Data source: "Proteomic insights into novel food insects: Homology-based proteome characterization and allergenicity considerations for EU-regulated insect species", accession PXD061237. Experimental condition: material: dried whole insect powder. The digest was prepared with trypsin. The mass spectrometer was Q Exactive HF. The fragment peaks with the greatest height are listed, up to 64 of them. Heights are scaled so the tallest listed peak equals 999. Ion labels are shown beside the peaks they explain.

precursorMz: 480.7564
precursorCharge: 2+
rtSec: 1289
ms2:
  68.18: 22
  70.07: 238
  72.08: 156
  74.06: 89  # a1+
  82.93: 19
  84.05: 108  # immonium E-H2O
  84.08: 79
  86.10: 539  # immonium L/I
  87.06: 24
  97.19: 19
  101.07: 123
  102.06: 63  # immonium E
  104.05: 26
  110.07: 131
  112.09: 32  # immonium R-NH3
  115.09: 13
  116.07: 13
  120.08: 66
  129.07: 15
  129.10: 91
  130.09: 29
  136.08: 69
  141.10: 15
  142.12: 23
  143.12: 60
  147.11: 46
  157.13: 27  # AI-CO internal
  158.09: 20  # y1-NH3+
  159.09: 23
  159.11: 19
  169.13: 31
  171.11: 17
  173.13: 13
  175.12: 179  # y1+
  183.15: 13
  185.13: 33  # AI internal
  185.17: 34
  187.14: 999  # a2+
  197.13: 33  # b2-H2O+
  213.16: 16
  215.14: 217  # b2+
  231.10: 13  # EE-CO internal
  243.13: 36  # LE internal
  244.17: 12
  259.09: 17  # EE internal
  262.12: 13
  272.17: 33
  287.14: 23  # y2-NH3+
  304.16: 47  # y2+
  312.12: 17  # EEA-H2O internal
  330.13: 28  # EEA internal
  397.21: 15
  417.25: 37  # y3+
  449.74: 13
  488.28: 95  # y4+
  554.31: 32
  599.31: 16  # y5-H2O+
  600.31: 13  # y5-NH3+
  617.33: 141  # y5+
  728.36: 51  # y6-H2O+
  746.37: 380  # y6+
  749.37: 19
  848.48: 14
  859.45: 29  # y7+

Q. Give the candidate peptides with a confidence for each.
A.
* TLEEAIER (0.99)

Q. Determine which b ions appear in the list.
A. b2.